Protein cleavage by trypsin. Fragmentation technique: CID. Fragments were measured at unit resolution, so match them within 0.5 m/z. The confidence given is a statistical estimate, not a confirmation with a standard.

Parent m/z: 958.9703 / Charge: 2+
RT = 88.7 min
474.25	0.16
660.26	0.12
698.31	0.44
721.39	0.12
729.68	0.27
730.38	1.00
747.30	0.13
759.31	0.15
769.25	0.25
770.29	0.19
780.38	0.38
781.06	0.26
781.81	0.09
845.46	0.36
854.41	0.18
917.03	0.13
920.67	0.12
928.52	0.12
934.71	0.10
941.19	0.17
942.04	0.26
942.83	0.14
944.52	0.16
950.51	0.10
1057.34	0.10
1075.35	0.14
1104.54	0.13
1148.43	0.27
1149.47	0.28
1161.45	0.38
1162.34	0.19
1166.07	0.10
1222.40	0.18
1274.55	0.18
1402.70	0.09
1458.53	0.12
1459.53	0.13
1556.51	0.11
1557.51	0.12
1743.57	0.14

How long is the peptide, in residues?
Number of residues: 16.

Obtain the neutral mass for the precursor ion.
Applying (m/z − 1.00728) × 2 yields 1915.926 Da.

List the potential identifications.
[-17.0265]-QVFTPNVDATNSWLWR
Chance of being right: 0.99

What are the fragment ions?
474.25 y3; 660.26 y4; 729.68 y12++; 747.30 y5; 769.25 b7; 780.38 y13++; 944.52 y7-H2O; 1148.43 y9; 1458.53 y12; 1459.53 y12 iso1; 1556.51 b14; 1557.51 b14 iso1

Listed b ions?
b7 and b14.